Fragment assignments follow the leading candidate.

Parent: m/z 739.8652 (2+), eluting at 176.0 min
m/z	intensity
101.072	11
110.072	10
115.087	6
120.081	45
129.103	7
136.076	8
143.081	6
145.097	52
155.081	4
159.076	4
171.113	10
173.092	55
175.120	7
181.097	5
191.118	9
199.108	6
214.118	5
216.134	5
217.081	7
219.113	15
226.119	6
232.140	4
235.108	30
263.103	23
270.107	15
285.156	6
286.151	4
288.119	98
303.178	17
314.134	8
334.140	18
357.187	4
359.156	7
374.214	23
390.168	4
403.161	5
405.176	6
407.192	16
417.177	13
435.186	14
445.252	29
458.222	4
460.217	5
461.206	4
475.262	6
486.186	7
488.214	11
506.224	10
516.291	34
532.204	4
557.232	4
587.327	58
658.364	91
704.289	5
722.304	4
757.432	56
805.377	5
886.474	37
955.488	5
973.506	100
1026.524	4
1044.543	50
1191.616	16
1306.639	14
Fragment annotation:
y3 +GRA: 303.18
y4 +A: 374.21
y5 +A: 445.25
y6 +A: 516.29
y7 +A: 587.33
y8 +A: 658.36
y9 +V: 757.43
y10 +E: 886.47
y11 +S: 973.51
y12 +A: 1044.54
y13 +F: 1191.62
y14 +D: 1306.64
b2 +TA: 173.09
b3 +D: 288.12
b4 +F: 435.19
b5 +A: 506.22
b7 +SE: 722.30
y3-NH3: 286.15
y4-NH3: 357.19
y11-H2O: 955.49
y12-H2O: 1026.52
b2-H2O: 155.08
b3-H2O: 270.11
b4-H2O: 417.18
b5-H2O: 488.21
b7-H2O: 704.29
a2: 145.10
a4: 407.19
AA-CO internal: 115.09
AA internal: 143.08
AS internal: 159.08
VA internal: 171.11
FA-CO internal: 191.12
AAA internal: 214.12
SE internal: 217.08
FA internal: 219.11
DF-CO internal: 235.11
DF internal: 263.10
AAAA internal: 285.16
ADF internal: 334.14
ADFA internal: 405.18
Imm-F: 120.08
Plausible peptides:
1. TADFASEVAAAAAGRA	99%
Monoisotopic mass: 1477.7161 Da
Precursor mass error: -0.2 ppm
Matched intensity: 89%
Bonds covered: 12 of 15
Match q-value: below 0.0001
Protein: Elongation factor Ts (tsf, Q7WJ93)
Protein positions: 277-292
Observed mass: 1477.716 Da

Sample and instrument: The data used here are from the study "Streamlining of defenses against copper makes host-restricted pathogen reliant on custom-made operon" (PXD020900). Sample origin: Bordetella bronchiseptica. Conditions of this sample: material: cells; medium: Stainer-Scholte medium. Digestion was done with trypsin. Data acquired on Q Exactive.